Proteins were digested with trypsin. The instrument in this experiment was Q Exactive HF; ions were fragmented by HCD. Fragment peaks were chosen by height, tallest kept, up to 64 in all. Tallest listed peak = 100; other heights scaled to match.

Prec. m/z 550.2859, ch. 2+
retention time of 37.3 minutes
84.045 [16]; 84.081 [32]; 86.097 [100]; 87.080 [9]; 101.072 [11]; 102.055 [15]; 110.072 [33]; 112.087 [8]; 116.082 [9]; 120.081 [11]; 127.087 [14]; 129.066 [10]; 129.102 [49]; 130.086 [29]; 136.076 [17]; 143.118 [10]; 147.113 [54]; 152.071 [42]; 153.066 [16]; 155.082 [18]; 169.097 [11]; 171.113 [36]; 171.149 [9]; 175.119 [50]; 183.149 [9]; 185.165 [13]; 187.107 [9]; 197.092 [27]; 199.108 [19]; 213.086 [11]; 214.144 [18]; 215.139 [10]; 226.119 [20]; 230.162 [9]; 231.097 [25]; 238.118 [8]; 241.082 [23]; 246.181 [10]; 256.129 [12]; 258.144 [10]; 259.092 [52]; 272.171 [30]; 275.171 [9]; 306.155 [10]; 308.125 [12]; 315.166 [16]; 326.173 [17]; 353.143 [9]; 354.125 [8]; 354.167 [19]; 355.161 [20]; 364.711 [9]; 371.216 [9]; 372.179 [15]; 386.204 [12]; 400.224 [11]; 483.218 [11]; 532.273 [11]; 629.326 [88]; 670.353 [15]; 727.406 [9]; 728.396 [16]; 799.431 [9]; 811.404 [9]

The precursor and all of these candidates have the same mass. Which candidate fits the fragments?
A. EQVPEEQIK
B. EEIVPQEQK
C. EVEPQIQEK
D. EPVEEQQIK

B, namely EEIVPQEQK. Number of matched b and y ions: 1 for A, 8 for B, 1 for C and 2 for D.

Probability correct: 99%
Assignments: 86.097 Imm-L/I; 629.326 y5; 147.113 y1; 259.092 b2; 129.102 y1-H2O; 84.081 Imm-K-NH3; 130.086 y1-NH3; 231.097 a2; 241.082 b2-H2O; 355.161 int PQE; 354.167 b3-H2O; 84.045 Imm-E-H2O; 315.166 y5++; 728.396 y6; 372.179 b3; 102.055 a1; 386.204 y3-H2O; 101.072 Imm-Q; 532.273 y4; 483.218 int PQEQ; 258.144 y2-NH3; 275.171 y2